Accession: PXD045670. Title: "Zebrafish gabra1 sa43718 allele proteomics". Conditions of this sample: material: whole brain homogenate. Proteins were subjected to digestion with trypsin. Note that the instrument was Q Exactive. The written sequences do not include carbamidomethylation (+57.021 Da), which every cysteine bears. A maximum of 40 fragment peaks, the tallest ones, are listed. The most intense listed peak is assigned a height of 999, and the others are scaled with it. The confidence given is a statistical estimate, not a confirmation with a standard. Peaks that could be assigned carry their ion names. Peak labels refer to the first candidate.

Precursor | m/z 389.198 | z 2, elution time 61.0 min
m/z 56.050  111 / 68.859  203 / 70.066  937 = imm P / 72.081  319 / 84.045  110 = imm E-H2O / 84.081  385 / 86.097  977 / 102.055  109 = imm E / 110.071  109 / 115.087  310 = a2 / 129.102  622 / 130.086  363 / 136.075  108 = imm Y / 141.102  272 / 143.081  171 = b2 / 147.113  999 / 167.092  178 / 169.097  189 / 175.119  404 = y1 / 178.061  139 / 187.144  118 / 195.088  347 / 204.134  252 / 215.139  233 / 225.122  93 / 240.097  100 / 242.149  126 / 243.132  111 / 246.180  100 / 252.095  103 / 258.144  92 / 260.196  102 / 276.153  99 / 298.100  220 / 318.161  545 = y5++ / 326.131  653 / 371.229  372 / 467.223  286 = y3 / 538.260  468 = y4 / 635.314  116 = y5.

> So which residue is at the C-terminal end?
It is arginine (R).

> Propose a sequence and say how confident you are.
AAPAYER (0.98)

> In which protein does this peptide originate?
RNA-binding motif protein 4.3 (rbm4.3, Q6NXC1), residues 207 to 213.

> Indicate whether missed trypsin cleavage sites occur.
None present.

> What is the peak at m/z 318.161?
Identity of m/z 318.161: y5++ - the last 5 residues (PAYER), charge 2+.